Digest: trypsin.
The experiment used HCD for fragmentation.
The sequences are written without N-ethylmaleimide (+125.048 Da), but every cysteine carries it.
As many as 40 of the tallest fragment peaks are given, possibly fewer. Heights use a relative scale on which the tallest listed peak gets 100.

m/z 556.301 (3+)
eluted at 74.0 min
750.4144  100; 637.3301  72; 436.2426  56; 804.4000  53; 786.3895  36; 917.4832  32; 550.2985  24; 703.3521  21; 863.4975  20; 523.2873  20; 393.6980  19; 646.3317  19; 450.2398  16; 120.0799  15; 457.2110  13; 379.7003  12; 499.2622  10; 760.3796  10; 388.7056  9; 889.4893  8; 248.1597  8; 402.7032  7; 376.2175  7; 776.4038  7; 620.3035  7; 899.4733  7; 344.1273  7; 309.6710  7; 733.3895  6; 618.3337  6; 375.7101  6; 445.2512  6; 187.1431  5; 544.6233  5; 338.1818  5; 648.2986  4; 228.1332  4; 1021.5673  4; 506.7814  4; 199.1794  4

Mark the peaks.
120.0799 (Imm-F); 228.1332 (int. LN); 248.1597 (y2); 375.7101 (y6++); 376.2175 (y3); 393.6980 (b8-H2O++); 402.7032 (b8++); 450.2398 (b9-H2O++); 499.2622 (b5); 506.7814 (b10-H2O++); 523.2873 (y4); 550.2985 (prec-H2O+++); 618.3337 (a6); 620.3035 (y5-NH3); 637.3301 (y5); 646.3317 (b6); 703.3521 (b7); 733.3895 (y6-NH3); 750.4144 (y6); 776.4038 (a8); 786.3895 (b8-H2O); 804.4000 (b8); 863.4975 (y7); 889.4893 (a9); 899.4733 (b9-H2O); 917.4832 (b9); 1021.5673 (y9)

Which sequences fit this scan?
GRDLGFGTILNFQTK - 99%

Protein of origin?
1,3-beta-glucan synthase (AAT19DRAFT_15984, A0A2T0A5D3, Rhodotorula toruloides), residues 1186 to 1200; number of other genes with the same peptide: 3.